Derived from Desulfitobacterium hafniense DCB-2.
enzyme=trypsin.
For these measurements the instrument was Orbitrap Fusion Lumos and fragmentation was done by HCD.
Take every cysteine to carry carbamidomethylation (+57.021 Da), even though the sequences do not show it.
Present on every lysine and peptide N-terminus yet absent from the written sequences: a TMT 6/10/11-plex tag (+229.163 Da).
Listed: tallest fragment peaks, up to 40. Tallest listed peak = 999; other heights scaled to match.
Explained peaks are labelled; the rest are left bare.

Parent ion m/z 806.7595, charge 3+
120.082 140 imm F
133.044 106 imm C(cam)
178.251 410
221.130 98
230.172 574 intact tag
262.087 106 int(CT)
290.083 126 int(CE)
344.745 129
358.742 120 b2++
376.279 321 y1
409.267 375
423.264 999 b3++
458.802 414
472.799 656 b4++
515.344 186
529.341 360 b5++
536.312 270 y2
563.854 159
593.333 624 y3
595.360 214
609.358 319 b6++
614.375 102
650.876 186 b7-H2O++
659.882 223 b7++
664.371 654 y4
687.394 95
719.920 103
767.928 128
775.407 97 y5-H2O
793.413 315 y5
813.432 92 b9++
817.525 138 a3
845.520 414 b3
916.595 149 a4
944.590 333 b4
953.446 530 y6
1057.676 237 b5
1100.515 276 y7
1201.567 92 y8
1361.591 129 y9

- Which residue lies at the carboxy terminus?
  The residue is lysine (K).

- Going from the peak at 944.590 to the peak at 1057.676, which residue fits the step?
  The match is leucine or isoleucine (L/I): gap 113.086, residue mass 113.084.

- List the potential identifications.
  KEEVICTFCEAGCK (0.99)

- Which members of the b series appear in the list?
  b2, b3, b4, b5, b6, b7 and b9.

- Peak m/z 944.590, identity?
  The annotation at m/z 944.590 is b4, which stands for the first 4 residues (KEEV), charge 1+.

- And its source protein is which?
  4Fe-4S ferredoxin, iron-sulphur binding, conserved site (Dhaf_3777, B8FRN3), residues 222 to 235.

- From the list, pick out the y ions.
  y1, y2, y3, y4, y5, y6, y7, y8 and y9.